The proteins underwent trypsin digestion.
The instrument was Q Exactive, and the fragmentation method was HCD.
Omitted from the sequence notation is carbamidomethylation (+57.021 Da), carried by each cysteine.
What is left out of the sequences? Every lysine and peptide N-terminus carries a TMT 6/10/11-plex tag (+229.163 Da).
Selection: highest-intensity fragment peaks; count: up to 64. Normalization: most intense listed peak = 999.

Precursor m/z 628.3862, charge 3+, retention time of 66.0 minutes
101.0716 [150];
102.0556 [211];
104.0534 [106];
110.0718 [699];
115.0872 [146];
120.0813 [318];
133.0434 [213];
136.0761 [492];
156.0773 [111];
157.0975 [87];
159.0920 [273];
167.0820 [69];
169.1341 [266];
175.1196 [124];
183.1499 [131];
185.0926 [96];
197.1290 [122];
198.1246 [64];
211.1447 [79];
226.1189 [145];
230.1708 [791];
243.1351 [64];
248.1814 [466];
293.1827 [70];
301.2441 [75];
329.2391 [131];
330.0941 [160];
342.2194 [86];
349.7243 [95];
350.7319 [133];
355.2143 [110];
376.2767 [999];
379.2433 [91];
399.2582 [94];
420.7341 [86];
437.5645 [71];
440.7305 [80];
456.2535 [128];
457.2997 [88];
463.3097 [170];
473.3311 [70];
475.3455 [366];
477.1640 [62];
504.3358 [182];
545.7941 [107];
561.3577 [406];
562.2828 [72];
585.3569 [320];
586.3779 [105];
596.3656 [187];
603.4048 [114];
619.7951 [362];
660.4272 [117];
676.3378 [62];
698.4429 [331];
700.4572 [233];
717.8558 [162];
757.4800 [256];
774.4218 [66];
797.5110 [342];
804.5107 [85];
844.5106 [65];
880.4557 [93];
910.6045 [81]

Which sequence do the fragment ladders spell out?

The 3+ precursor at m/z 628.3862 corresponds to a neutral mass of 1882.137 Da.

y series, C-terminal end first, starting from the mass of water plus a proton (19.018):
y1 376.2767: +357.2589 = K(+229.16)
y2 504.3358: +128.0591 = Q
y3 561.3577: +57.0219 = G
y4 660.4272: +99.0695 = V
y5 757.4800: +97.0528 = P
y6 844.5106: +87.0306 = S
Step from the final y ion to the whole peptide (MH+): 1038.63 = unidentified residues

In the b series, reading runs from the N-terminus and begins at a proton (1.007):
b1 329.2391: +328.2318 = V with the terminal +229.16
b2 457.2997: +128.0606 = Q
b3 585.3569: +128.0572 = Q
b4 698.4429: +113.0860 = L/I
b5 797.5110: +99.0681 = V

From b 797.5110, y 844.5106 and the neutral mass: 242.13 = a gap that fits E + L/I (order open)

Result: VQQLV[242.13 Da]SPVGQK, incomplete where a mass is shown. L stands for leucine or isoleucine, which have the same mass.

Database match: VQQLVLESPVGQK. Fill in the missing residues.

242.13 = LE (calculated 242.127)
Peptide mass: 1882.129 Da (calculated).

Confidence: high, 99%
Annotation:
y1	376.2767
y2	504.3358
y3	561.3577
y4	660.4272
y5	757.4800
y5 2+	379.2433
y6	844.5106
b1	329.2391
b2	457.2997
b3	585.3569
b4	698.4429
b5	797.5110
a1	301.2441
immonium Q	101.0716
immonium E	102.0556
intact tag	230.1708